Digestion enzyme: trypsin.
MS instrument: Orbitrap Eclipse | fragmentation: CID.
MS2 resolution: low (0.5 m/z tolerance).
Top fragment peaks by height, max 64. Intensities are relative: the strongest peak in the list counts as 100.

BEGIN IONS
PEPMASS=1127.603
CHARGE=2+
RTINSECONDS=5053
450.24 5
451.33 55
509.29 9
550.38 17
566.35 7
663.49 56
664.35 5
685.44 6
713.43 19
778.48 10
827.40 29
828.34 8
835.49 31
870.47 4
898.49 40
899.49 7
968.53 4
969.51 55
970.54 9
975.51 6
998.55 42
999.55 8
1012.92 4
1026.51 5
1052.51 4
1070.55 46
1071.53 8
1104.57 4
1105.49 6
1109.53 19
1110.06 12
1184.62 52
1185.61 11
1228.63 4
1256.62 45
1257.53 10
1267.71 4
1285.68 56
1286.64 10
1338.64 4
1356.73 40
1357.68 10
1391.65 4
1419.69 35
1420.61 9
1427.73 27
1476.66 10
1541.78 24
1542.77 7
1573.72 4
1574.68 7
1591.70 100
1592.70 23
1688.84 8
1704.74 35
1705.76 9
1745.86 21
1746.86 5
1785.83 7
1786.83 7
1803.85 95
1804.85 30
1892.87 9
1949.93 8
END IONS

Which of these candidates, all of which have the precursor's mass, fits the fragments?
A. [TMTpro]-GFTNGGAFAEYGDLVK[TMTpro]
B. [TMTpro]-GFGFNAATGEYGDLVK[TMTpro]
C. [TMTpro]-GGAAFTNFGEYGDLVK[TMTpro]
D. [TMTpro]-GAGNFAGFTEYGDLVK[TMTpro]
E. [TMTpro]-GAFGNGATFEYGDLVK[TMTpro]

B, which is [TMTpro]-GFGFNAATGEYGDLVK[TMTpro].

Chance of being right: 0.99
Assignments:
  451.33 y1
  509.29 b2
  550.38 y2
  566.35 b3
  663.49 y3
  664.35 y3 13C
  685.44 a4
  713.43 b4
  778.48 y4
  827.40 b5
  828.34 b5 13C
  835.49 y5
  870.47 a6
  898.49 b6
  899.49 b6 13C
  969.51 b7
  970.54 b7 13C
  998.55 y6
  999.55 y6 13C
  1052.51 b8-H2O
  1070.55 b8
  1071.53 b8 13C
  1109.53 b9-H2O
  1184.62 y8
  1185.61 y8 13C
  1228.63 a10
  1256.62 b10
  1257.53 b10 13C
  1267.71 y9-H2O
  1285.68 y9
  1286.64 y9 13C
  1338.64 y10-H2O
  1356.73 y10
  1357.68 y10 13C
  1391.65 a11
  1419.69 b11
  1420.61 b11 13C
  1427.73 y11
  1476.66 b12
  1541.78 y12
  1542.77 y12 13C
  1573.72 b13-H2O
  1574.68 b13-NH3
  1591.70 b13
  1592.70 b13 13C
  1688.84 y13
  1704.74 b14
  1705.76 b14 13C
  1745.86 y14
  1746.86 y14 13C
  1785.83 b15-H2O
  1803.85 b15
  1804.85 b15 13C
  1892.87 y15